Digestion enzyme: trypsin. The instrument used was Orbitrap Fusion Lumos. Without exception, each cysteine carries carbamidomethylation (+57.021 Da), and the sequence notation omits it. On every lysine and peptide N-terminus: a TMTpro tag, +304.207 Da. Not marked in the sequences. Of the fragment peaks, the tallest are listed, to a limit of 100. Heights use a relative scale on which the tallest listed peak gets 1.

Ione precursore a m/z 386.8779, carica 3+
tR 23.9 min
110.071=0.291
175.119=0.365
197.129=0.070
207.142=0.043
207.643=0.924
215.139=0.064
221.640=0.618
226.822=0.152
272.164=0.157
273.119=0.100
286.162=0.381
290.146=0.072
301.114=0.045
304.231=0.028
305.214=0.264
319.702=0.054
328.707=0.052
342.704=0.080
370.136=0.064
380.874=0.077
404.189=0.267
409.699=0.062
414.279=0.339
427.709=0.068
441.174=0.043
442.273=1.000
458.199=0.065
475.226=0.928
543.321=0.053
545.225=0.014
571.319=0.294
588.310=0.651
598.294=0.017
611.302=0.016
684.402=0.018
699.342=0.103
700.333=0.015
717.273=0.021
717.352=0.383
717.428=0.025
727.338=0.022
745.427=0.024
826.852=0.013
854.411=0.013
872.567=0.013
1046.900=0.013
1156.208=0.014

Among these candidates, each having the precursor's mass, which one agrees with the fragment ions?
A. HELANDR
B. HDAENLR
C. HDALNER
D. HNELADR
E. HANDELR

HELANDR (A).

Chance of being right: 0.99
Peak annotations: 110.071 imm H | 175.119 y1 | 221.640 b1 2+ | 273.119 y2-NH3 | 286.162 b2 2+ | 290.146 y2 | 301.114 int AND | 305.214 tag ion | 342.704 b3 2+ | 380.874 p-H2O 3+ | 404.189 y3 | 414.279 a1 | 442.273 b1 | 458.199 y4-NH3 | 475.226 y4 | 543.321 a2 | 571.319 b2 | 588.310 y5 | 684.402 b3 | 699.342 y6-H2O | 700.333 y6-NH3 | 717.352 y6